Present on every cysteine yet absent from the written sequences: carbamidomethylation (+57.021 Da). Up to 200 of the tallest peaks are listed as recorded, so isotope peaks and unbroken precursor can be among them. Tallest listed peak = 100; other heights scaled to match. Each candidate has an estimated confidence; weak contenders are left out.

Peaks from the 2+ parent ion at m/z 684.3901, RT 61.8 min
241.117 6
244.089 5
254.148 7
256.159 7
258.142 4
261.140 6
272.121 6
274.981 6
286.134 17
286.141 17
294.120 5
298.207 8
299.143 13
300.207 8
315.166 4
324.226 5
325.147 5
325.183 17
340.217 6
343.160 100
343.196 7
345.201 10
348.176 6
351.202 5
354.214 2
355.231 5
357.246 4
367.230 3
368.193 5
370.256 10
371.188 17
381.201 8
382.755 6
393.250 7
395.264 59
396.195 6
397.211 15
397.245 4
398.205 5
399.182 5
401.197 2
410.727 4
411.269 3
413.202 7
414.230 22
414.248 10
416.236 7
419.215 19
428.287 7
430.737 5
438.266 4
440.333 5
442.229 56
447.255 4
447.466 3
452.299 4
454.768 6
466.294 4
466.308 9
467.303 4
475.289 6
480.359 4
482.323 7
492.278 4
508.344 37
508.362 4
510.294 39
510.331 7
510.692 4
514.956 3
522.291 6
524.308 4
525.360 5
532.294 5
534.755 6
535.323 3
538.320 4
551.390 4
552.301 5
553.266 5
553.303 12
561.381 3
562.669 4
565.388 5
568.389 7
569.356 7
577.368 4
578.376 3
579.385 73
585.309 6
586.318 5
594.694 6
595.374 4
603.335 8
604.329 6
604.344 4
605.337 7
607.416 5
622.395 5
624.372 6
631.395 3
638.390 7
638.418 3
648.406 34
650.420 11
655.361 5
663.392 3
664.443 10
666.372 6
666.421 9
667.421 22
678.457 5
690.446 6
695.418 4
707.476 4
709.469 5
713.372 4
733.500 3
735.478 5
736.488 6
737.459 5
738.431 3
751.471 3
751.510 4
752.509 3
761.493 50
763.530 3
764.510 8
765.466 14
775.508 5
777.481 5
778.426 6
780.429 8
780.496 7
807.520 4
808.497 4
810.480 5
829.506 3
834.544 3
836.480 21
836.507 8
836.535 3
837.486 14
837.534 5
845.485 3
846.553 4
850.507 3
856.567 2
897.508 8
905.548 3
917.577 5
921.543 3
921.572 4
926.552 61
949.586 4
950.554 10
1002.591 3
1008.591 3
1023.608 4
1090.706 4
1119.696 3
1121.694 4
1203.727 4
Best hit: ADVGVPLIALASLE, 99%
Calculated mass: 1366.7708 Da; Precursor error: -3.8 ppm; Protein's organism: Caulobacter vibrioides; Precursor neutral mass: 1366.766 Da; Peptide ends: one end was not made by the enzyme; Residues whose order the peaks leave open: A1-V3, L13-E14
Assigned peaks:
254.148 int(GVP)
258.142 a3
261.140 y2
272.121 int(DVG)
286.141 b3
315.166 a4
324.226 int(PLI)
325.147 b4-H2O
343.160 b4
343.196 int(ALAS)
348.176 y3
367.230 int(GVPL)
395.264 int(PLIA)
401.197 y4-H2O
414.230 a5
419.215 y4
442.229 b5
532.294 y5
579.385 int(PLIALA)
603.335 y6
765.466 b8
829.506 y8
836.480 b9
837.486 b9 M+1
921.572 a10
926.552 y9
949.586 b10
1002.591 b11-H2O

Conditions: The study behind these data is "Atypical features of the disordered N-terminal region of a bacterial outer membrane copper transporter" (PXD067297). In terms of species, the sample is from Caulobacter vibrioides NA1000. Sample conditions: strain: NA1000; medium: PYE. Enzyme used for proteolysis: trypsin. MS/MS acquired on timsTOF Pro.